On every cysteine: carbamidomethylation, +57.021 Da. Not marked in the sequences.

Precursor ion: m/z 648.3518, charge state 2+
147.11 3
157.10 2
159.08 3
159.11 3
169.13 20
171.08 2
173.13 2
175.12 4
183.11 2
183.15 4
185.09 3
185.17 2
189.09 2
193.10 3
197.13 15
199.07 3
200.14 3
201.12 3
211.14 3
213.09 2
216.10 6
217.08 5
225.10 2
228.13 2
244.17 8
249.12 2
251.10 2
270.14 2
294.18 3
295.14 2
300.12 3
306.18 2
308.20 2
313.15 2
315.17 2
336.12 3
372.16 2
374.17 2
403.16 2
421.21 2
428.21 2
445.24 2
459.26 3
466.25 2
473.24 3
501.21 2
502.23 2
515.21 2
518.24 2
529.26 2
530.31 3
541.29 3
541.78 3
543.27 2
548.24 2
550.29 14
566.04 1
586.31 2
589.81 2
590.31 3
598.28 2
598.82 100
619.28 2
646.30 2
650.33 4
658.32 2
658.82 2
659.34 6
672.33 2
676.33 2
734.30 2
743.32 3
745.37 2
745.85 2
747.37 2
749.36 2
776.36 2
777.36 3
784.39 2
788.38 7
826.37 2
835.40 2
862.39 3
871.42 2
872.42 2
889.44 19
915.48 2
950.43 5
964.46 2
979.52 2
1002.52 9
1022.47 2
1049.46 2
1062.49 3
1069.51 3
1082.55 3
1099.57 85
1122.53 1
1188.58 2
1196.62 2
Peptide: VPPLTEEQLNR [confident]
Mods: none; Error: +0.7 ppm; Share of listed intensity explained: 65%; Taxon: Homo sapiens; Observed mass: 1294.689 Da
Interpreted peaks:
169.13 → a2
175.12 → y1
183.15 → int. PL-CO
197.13 → b2
200.14 → int. LN-CO
211.14 → int. PL
228.13 → int. LN
294.18 → b3
308.20 → int. PPL
530.31 → y4
541.29 → y9-H2O++
541.78 → y9-H2O++ iso1
550.29 → y9++
589.81 → y10-H2O++
590.31 → y10-H2O++ iso1
598.82 → y10++
659.34 → y5
788.38 → y6
871.42 → y7-H2O
872.42 → y7-H2O iso1
889.44 → y7
1002.52 → y8
1082.55 → y9-NH3
1099.57 → y9
1196.62 → y10

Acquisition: The sample originates from Homo sapiens. Conditions of this sample: strain: NB4; material: cells; medium: RPMI-1640; method: label-free nanoLC-MS/MS, Q Exactive, Top10 HCD. Fragmentation type: HCD.